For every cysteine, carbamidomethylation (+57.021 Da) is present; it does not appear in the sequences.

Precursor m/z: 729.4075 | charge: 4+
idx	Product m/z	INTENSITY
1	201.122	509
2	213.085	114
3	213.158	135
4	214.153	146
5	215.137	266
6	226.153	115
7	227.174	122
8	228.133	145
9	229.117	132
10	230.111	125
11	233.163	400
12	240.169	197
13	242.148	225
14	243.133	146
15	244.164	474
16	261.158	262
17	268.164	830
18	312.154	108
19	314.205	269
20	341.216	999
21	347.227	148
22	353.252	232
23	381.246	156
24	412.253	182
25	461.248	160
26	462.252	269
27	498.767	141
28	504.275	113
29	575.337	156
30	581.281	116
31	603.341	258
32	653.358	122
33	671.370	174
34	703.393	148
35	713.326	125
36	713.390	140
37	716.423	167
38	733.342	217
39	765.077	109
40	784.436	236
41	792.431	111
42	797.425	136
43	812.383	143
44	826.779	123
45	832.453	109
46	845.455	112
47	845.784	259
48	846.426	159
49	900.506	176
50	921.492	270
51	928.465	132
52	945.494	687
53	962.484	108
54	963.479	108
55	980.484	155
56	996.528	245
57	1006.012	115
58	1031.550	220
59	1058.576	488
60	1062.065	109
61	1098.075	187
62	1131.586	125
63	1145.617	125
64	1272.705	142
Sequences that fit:
- PGILGALGNTGPHNLVALANLHAMGIAPPK: 90%
Modified residues: none; Molecular formula: C131H216N38O35S; Calculated monoisotopic mass: 2913.6011 Da; Matched intensity: 38%; Backbone bonds with an ion: 10 of 29; Taxon: Sparus aurata
Fragment ions:
244.164 y2
341.216 y3
412.253 y4
713.390 y7
784.436 y8
921.492 y9
461.248 y9^2+
765.077 y23^3+
845.455 y26^3+
268.164 b3
381.246 b4
797.425 b25^3+
226.153 y2-18
1131.586 y11-17
1031.550 b12-17
240.169 a3
353.252 a4
242.148 int(LGA)
845.784 y26^3+ iso1

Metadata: Material from Sparus aurata was analysed. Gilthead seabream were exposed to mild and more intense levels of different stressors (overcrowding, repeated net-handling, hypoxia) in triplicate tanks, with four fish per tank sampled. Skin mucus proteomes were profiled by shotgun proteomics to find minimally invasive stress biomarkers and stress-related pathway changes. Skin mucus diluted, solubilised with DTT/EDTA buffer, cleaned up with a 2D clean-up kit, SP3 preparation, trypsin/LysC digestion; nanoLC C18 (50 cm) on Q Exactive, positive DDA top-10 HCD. Recorded for this sample: material: skin mucus; treatment: hypoxia. Peptides were generated by digestion with trypsin. Instrument used: Q Exactive.